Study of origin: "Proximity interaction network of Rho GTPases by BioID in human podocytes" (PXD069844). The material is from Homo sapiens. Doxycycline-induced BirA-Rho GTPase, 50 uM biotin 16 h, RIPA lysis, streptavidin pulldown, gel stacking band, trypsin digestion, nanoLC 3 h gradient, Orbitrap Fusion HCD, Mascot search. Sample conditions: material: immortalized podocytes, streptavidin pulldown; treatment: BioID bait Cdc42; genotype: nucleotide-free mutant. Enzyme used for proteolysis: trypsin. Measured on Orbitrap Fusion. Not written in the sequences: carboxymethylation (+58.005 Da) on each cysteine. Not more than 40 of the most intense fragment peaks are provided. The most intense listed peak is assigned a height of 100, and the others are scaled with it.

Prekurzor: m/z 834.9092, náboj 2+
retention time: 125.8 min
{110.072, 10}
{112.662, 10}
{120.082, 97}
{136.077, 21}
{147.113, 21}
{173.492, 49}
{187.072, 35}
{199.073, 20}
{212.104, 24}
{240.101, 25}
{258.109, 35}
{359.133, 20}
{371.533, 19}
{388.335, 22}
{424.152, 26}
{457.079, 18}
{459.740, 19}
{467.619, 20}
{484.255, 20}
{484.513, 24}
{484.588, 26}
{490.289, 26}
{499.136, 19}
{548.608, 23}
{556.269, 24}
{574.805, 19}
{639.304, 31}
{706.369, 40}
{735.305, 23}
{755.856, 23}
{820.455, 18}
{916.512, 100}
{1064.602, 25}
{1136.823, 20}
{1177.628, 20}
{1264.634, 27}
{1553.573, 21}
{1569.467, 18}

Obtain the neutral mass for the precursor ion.
The value is 1667.804 Da, the product of (m/z − 1.00728) and 2.

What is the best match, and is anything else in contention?
EGAFSNFPISEETIK
Est. probability: 99%

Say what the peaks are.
{"120.082": "imm. F", "147.113": "y1", "187.072": "b2", "240.101": "b3-H2O", "258.109": "b3", "490.289": "y4", "706.369": "y6", "735.305": "b7-H2O", "916.512": "y8", "1177.628": "y10", "1264.634": "y11"}